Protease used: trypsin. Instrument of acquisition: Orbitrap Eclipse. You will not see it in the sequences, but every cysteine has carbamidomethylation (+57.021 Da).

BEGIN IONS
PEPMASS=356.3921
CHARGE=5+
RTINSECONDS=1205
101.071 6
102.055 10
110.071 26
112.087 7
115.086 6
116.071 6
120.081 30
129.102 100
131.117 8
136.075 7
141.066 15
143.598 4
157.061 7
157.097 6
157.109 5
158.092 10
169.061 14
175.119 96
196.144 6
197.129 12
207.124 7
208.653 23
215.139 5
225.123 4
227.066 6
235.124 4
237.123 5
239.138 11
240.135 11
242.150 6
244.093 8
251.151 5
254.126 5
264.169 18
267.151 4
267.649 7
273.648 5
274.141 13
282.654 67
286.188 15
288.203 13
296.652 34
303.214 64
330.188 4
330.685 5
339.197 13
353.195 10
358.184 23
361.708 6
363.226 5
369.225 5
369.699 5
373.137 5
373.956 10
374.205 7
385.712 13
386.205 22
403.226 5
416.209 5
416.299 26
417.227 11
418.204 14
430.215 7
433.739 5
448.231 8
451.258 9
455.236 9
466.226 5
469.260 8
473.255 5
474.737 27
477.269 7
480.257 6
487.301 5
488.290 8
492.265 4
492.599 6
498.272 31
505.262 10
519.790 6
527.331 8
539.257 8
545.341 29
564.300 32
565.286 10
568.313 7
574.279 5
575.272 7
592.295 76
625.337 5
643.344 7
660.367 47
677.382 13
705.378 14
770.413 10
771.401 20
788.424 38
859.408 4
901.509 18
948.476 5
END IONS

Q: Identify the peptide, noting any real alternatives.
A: EGVSNRPHLQDELKR (confidence 0.99)

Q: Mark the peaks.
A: 101.071 imm(Q), 102.055 a1, 110.071 imm(H), 112.087 imm(R-NH3), 129.102 internal GV-CO, 143.598 y2-NH3^2, 157.097 internal GV, 157.109 y1-H2O, 158.092 y1-NH3, 169.061 b2-H2O, 175.119 y1, 208.653 y3^2, 242.150 internal LQ, 244.093 internal QD, 251.151 internal HL, 264.169 y4-H2O^2, 286.188 y2-NH3, 303.214 y2, 330.685 y5^2, 358.184 internal SNR, 373.137 internal QDE, 385.712 y6-H2O^2, 386.205 y6-NH3^2, 416.299 y3, 430.215 b8-H2O^2, 451.258 y7^2, 455.236 internal SNRP, 469.260 y11^3, 498.272 y12^3, 505.262 internal NRPH, 519.790 y8^2, 527.331 y4-H2O, 545.341 y4, 568.313 y9^2, 643.344 y5-NH3, 660.367 y5, 770.413 y6-H2O, 771.401 y6-NH3, 788.424 y6, 859.408 b8-H2O, 901.509 y7